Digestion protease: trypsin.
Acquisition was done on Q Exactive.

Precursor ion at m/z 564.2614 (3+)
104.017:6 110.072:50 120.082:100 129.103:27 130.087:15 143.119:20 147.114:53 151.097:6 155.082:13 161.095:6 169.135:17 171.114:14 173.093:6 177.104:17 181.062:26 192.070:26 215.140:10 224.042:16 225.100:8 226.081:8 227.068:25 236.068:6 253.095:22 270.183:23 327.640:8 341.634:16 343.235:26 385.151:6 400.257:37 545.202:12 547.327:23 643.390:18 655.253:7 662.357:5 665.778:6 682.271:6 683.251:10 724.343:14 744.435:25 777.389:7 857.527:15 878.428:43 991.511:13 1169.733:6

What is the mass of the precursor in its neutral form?
Subtract 1.00728 from the m/z and multiply the result by 3: 1689.762 Da.

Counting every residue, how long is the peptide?
Residues: 15.

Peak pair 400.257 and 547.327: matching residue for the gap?
The peaks are 147.070 apart, matching phenylalanine (F) with residue mass 147.068.

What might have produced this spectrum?
QDGFDHLTDDFGPVK (almost certain, 99%)

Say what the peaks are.
immonium F = 120.082, y1 = 147.114, immonium H = 110.072, y8 = 878.428, y4 = 400.257, y1-H2O = 129.103, y3 = 343.235, b2-NH3 = 227.068, y5 = 547.327, internal DH = 253.095, b6-H2O++ = 341.634, y1-NH3 = 130.087, y13++ = 724.343, y9 = 991.511, internal GP = 155.082, b5-H2O = 545.202, b6-NH3 = 683.251, internal LT = 215.140, b2-H2O = 226.081, internal DH-CO = 225.100, y7 = 777.389, b12-H2O++ = 665.778, b6-H2O = 682.271, y6 = 662.357

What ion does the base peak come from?
The ion immonium F gives the peak at m/z 120.082; it corresponds to the immonium ion of phenylalanine.

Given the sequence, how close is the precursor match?
m/z calculated: 564.2618. Resulting error: -0.6 ppm.

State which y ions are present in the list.
y1, y3, y4, y5, y6, y7, y8, y9 and y13.

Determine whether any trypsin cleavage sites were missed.
None present.